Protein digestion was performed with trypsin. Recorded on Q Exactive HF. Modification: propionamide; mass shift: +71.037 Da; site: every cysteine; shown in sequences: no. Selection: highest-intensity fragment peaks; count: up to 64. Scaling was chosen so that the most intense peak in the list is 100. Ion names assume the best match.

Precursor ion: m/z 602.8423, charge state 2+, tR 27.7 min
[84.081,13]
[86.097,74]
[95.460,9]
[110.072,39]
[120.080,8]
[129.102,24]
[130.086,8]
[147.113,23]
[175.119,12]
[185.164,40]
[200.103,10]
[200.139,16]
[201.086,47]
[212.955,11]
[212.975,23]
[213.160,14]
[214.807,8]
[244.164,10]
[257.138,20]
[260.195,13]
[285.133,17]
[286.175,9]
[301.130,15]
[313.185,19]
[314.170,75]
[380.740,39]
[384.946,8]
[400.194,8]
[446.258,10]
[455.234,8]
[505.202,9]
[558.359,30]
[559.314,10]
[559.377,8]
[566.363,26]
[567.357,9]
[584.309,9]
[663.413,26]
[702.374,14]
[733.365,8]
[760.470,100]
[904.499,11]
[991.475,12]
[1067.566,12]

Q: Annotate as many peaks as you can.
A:
* 147.113 = y1
* 244.164 = y2
* 566.363 = y5
* 663.413 = y6
* 760.470 = y7
* 380.740 = y7(2+)
* 446.258 = y8(2+)
* 201.086 = b2
* 314.170 = b3
* 129.102 = y1-H2O
* 130.086 = y1-NH3
* 286.175 = a3
* 84.081 = immonium K-NH3
* 86.097 = immonium L/I

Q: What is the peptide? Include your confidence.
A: AEIMPPPPKPK, near certain

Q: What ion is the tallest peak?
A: Ion: y7. m/z: 760.470. Corresponds to the last 7 residues (PPPPKPK), charge 1+.